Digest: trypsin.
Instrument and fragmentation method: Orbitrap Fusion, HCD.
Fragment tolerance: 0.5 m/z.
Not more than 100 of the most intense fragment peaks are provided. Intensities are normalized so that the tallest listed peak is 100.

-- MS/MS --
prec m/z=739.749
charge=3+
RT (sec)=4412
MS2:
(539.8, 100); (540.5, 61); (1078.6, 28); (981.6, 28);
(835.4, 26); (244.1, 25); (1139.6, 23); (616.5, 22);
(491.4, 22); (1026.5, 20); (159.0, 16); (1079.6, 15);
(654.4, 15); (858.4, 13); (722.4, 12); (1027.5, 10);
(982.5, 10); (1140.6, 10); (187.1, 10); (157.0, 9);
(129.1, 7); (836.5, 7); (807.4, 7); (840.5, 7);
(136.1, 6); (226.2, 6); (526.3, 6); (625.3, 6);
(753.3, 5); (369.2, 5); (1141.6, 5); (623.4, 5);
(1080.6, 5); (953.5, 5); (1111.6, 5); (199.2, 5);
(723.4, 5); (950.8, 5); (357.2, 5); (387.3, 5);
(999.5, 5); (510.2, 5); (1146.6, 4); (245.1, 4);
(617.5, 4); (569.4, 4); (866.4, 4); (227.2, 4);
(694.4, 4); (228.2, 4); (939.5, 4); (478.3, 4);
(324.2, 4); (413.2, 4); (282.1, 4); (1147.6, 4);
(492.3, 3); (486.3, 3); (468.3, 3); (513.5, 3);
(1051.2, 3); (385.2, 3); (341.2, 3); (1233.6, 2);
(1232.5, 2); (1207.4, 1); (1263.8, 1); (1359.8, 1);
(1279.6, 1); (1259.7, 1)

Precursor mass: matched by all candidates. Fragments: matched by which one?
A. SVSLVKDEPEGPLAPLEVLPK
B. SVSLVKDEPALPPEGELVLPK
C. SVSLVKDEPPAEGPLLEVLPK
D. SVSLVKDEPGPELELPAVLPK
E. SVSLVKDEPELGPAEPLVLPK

B

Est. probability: 99%
Identified fragments: 129.1 (y1-H2O); 159.0 (a2); 187.1 (b2); 226.2 (y2-H2O); 244.1 (y2); 357.2 (y3); 369.2 (b4-H2O); 387.3 (b4); 468.3 (b5-H2O); 478.3 (b9 2+); 486.3 (b5); 491.4 (y9 2+); 539.8 (y10 2+); 569.4 (y5); 840.5 (b8-H2O); 858.4 (b8); 981.6 (y9); 982.5 (y9 isotope); 1026.5 (b10); 1027.5 (b10 isotope); 1078.6 (y10); 1079.6 (y10 isotope); 1139.6 (b11); 1140.6 (b11 isotope); 1359.8 (y13)